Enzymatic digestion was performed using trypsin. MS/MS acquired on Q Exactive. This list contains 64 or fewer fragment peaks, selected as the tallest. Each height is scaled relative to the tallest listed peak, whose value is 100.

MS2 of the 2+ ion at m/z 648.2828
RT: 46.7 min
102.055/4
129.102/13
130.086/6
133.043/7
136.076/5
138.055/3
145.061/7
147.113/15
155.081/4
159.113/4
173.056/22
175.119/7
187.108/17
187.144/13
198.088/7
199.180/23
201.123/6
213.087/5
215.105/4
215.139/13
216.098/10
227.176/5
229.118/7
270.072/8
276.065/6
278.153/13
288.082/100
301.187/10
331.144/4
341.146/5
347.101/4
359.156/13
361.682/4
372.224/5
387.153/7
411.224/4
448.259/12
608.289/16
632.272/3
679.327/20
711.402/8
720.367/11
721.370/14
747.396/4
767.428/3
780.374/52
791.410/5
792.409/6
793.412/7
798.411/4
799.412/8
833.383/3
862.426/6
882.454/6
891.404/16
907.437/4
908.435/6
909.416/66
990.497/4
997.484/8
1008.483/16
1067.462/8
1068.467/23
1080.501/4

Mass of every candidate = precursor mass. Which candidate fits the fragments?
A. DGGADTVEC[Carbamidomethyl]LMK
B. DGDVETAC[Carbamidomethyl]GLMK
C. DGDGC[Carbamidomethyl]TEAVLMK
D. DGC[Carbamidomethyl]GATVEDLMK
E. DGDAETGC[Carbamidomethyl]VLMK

B fits best.

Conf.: 99%
Assigned peaks:
147.113  y1
278.153  y2
448.259  y4
608.289  y5
679.327  y6
780.374  y7
909.416  y8
1008.483  y9
173.056  b2
288.082  b3
387.153  b4
129.102  y1-H2O
130.086  y1-NH3
891.404  y8-H2O
270.072  b3-H2O
145.061  a2
359.156  a4
187.108  int(DV-CO)
201.123  int(VE-CO)
215.105  int(DV)
229.118  int(VE)
331.144  int(C[Carbamidomethyl]GL)
102.055  imm E
133.043  imm C(cam)